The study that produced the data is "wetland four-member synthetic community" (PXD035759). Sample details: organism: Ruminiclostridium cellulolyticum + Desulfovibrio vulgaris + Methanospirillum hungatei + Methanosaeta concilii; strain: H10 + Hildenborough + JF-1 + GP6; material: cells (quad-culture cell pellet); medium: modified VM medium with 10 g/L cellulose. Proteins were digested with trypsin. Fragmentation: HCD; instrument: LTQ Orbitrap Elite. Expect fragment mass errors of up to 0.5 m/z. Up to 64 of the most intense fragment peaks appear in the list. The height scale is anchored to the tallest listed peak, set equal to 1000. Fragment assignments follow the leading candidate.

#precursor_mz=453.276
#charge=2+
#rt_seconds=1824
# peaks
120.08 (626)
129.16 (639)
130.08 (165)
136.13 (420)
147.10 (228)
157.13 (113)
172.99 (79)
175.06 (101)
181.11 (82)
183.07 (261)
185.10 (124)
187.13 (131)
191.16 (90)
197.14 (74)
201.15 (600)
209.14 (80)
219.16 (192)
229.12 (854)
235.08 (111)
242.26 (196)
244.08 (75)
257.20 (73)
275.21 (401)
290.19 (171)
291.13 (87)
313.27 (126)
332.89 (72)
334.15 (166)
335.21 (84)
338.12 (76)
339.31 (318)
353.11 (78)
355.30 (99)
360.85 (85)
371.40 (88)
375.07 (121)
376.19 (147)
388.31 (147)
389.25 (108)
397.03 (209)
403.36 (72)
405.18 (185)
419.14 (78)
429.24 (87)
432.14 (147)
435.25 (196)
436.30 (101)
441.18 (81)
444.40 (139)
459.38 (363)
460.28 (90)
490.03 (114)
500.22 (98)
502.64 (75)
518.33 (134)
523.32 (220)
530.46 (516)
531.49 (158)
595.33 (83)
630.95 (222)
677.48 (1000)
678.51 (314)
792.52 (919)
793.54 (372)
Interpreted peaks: 147.10 is y1 +K, 275.21 is y2 +K, 388.31 is y3 +L, 459.38 is y4 +A, 530.46 is y5 +A, 677.48 is y6 +F, 339.31 is y6++, 792.52 is y7 +D, 229.12 is b2 +LD, 376.19 is b3 +F, 518.33 is b5 +AA, 129.16 is y1-H2O, 257.20 is y2-H2O, 429.24 is b4-H2O, 500.22 is b5-H2O, 201.15 is a2, 444.40 is p-H2O++, 120.08 is immonium F, 460.28 is y4 M+1, 531.49 is y5 M+1, 678.51 is y6 M+1, 793.54 is y7 M+1
Peptide candidates:
#1 LDFAALKK | almost certain
Theoretical neutral mass: 904.5382 Da
Share of listed intensity explained: 60%
Bonds covered: 7 of 7
Peptide ends: one end was not made by the enzyme